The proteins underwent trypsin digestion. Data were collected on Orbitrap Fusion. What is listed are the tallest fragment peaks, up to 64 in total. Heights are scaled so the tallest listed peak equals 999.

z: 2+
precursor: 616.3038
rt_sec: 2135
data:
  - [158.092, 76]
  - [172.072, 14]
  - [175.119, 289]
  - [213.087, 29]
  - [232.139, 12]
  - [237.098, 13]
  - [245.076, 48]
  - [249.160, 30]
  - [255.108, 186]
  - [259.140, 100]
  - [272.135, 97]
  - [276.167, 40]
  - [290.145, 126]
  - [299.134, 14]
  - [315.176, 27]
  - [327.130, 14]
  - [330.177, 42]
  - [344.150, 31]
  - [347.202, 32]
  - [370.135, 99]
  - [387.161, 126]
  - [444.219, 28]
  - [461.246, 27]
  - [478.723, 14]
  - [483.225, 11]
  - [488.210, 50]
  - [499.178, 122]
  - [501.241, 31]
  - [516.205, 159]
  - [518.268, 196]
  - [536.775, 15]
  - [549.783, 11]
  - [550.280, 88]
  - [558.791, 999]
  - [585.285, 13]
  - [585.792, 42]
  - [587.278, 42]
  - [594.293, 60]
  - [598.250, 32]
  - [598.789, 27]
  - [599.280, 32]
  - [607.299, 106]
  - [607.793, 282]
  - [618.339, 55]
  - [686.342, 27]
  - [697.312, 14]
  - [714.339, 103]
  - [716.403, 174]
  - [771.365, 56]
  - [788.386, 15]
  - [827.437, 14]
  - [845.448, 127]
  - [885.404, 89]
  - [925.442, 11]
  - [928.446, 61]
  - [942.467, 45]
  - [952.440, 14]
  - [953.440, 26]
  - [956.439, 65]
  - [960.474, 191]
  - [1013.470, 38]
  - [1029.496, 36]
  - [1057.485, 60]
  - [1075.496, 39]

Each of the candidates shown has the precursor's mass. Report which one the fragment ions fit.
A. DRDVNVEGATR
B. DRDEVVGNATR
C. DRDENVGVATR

Candidate B, DRDEVVGNATR.

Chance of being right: 99%
Identified fragments:
y10²⁺: 558.791
y1: 175.119
precursor-NH3²⁺: 607.793
y5: 518.268
y9: 960.474
b2-NH3: 255.108
y7: 716.403
b4: 516.205
y8: 845.448
b3: 387.161
b4-NH3: 499.178
precursor-H2O²⁺: 607.299
b6: 714.339
y2-NH3: 259.140
b3-NH3: 370.135
b2: 272.135
b8: 885.404
y10-NH3²⁺: 550.280
y1-NH3: 158.092
b9: 956.439
a9: 928.446
b10: 1057.485
b7: 771.365
a4: 488.210
internal DE: 245.076
y9-H2O: 942.467
y3-NH3: 330.177
y2: 276.167
a10: 1029.496
b5-NH3: 598.250
y3: 347.202
y5-NH3: 501.241
y4-NH3: 444.219
y4: 461.246
a6: 686.342
y8-H2O: 827.437
b9²⁺: 478.723
b5-H2O²⁺: 299.134
internal GN: 172.072
b6-NH3: 697.312
y10-H2O²⁺: 549.783